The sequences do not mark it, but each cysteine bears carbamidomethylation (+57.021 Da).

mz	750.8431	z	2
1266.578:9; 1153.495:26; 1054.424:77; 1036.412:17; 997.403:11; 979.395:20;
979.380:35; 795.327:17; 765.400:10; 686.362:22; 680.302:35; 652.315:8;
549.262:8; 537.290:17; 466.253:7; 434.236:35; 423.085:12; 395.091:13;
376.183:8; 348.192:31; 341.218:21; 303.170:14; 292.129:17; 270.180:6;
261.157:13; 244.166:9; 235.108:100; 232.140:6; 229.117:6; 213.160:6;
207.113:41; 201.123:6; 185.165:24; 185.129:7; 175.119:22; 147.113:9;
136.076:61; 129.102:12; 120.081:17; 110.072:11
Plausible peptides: {"YALVGW(+15.99)DMDTTGR": "probable"}
Modifications: oxidation on W6 | Calculated mass: 1499.6715 Da | Precursor error: +0.1 ppm | Stretches of unproven order: Y1-A2
Fragment assignments: 235.108 -> b2, 1054.424 -> y9, 136.076 -> Imm-Y, 207.113 -> a2, 434.236 -> y4, 680.302 -> y6, 348.192 -> b3, 1153.495 -> y10, 185.165 -> LV-CO internal, 175.119 -> y1, 341.218 -> ALVG internal, 979.395 -> y8-H2O, 1036.412 -> y9-H2O, 795.327 -> y7, 997.403 -> y8, 1266.578 -> y11, 549.262 -> y5, 185.129 -> AL internal, 232.140 -> y2, 213.160 -> LV internal, 270.180 -> LVG internal

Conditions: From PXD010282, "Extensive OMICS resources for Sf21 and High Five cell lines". Species listed for the study: Spodoptera frugiperda and Trichoplusia ni. Experimental condition: strain: Sf21; material: cells; extract: tryptic peptides, high pH reversed-phase prefractionated; method: MaxQuant Andromeda peak list, HCD FTMS. The peptides result from digestion with trypsin. Where isotope peaks gave a fragment's charge, it was converted to its singly charged m/z.